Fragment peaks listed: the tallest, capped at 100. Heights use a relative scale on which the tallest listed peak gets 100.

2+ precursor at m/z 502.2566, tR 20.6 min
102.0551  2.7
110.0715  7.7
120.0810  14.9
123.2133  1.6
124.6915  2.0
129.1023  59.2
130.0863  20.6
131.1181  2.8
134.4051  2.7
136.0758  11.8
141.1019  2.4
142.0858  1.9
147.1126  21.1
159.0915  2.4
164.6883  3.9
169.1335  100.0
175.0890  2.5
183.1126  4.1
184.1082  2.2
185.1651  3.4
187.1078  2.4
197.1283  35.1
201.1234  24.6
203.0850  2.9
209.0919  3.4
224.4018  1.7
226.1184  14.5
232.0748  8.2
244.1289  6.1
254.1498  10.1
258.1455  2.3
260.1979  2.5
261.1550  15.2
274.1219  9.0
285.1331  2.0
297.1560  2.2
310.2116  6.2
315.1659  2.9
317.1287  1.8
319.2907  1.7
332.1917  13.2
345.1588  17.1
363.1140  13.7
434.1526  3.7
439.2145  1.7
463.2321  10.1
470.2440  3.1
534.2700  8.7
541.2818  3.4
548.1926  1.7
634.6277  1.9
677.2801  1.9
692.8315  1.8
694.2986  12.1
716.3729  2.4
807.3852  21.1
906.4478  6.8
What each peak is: 129.1023: y1-H2O; 130.0863: y1-NH3; 147.1126: y1; 169.1335: a2; 175.0890: internal-AM-CO; 197.1283: b2; 203.0850: internal-AM; 232.0748: internal-C(cam)A; 244.1289: y2-NH3; 261.1550: y2; 274.1219: internal-LC(cam); 310.2116: b3; 315.1659: y3-NH3; 317.1287: internal-MAN; 332.1917: y3; 345.1588: internal-LC(cam)A; 363.1140: internal-C(cam)AM; 434.1526: internal-C(cam)AMA; 463.2321: y4; 470.2440: b4; 534.2700: y5; 541.2818: b5; 694.2986: y6; 807.3852: y7; 906.4478: y8
Ranked matches:
1. PVLC(cam)AMANK	very high, 99%
Elemental formula: C42H74N12O12S2
Explained intensity: 74%
Backbone bonds with an ion: 8 of 8
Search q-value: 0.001
Protein match: 3-alpha-hydroxysteroid dehydrogenase type 1 (Akr1c14, Q91WT7)
Location: 239-247
Taxon: Mus musculus
Peptide ends: one end was not made by the enzyme
Stretches of unproven order: none

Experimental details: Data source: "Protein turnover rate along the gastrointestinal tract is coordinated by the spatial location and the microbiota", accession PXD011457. The sample under study is from Mus musculus. The sample: fraction: SAX fraction pH 3. The proteins underwent trypsin digestion. The fragmentation method was HCD.